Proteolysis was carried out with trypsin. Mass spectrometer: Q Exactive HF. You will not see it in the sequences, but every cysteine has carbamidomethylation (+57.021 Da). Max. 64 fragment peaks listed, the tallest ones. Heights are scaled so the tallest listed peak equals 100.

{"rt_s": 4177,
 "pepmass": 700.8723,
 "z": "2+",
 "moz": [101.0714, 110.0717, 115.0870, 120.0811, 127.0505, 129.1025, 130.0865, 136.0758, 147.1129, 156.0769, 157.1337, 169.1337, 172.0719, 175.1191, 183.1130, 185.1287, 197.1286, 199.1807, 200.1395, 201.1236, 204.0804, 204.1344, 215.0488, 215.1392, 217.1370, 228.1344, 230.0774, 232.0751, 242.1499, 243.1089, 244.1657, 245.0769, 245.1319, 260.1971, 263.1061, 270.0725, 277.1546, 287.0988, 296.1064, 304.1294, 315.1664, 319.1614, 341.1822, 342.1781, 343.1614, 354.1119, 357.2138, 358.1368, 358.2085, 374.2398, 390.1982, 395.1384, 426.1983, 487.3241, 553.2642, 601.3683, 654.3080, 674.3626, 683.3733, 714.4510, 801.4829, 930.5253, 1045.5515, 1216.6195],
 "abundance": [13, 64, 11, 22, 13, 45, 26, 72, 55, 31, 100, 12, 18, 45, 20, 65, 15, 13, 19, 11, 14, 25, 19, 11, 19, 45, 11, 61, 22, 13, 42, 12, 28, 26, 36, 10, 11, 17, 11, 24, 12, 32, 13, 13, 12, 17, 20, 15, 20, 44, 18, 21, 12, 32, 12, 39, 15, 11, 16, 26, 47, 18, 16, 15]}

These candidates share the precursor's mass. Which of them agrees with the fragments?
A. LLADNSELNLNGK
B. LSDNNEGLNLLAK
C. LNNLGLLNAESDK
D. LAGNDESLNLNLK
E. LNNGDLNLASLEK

Candidate D.

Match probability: 99%
Ion assignments:
y1: 147.1129
y2: 260.1971
y3: 374.2398
y4: 487.3241
y5: 601.3683
y6: 714.4510
y7: 801.4829
y8: 930.5253
y9: 1045.5515
y11: 1216.6195
b2: 185.1287
b3: 242.1499
y1-H2O: 129.1025
y1-NH3: 130.0865
y3-NH3: 357.2138
a2: 157.1337
internal-AGN: 243.1089
internal-GND: 287.0988
internal-SLN: 315.1664
internal-NLN: 342.1781
internal-AGND: 358.1368